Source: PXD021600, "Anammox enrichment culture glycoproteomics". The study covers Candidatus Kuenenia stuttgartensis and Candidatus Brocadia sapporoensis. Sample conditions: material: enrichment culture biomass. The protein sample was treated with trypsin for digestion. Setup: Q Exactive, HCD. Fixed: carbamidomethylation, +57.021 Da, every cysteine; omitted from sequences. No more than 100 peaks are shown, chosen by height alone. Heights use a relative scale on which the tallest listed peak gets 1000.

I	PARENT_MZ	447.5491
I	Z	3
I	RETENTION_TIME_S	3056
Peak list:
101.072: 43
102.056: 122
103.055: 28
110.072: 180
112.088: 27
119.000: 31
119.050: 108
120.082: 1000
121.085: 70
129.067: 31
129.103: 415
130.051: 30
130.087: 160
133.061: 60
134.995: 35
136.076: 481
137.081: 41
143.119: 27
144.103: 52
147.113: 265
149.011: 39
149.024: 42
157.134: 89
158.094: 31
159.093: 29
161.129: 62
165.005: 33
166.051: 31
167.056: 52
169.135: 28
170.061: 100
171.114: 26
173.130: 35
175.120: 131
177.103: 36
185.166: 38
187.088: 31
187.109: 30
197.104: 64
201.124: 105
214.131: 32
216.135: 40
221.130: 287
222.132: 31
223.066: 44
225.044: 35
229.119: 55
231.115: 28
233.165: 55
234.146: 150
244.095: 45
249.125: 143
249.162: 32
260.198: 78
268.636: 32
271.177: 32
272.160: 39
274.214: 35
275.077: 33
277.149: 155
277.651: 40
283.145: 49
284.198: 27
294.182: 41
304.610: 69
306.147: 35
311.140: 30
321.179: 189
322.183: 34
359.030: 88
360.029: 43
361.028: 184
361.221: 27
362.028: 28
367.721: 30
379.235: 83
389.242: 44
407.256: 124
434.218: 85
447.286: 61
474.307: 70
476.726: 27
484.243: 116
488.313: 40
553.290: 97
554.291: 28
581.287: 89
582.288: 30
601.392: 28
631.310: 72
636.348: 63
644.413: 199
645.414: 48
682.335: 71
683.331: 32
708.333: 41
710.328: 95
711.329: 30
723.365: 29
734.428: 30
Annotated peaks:
147.113 → y1
234.146 → y2
321.179 → y3
484.243 → y4
631.310 → y5
214.131 → b2
434.218 → b4
581.287 → b5
710.328 → b6
129.103 → y1-H2O
130.087 → y1-NH3
216.135 → y2-H2O
197.104 → b2-NH3
553.290 → a5
682.335 → a6
102.056 → immonium E
112.088 → immonium R-NH3
120.082 → immonium F
136.076 → immonium Y
121.085 → immonium F M+1
137.081 → immonium Y M+1
322.183 → y3 M+1
554.291 → a5 M+1
582.288 → b5 M+1
711.329 → b6 M+1
Hits:
* GRYGFEFYSSK	0.99
Formula: C63H85N15O18; Calculated monoisotopic mass: 1339.6197 Da; Explained intensity: 47%; Backbone bonds with an ion: 8 of 10; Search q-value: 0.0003; Neutral mass: 1339.625 Da; Stretches of unproven order: G1-R2, Y3-G4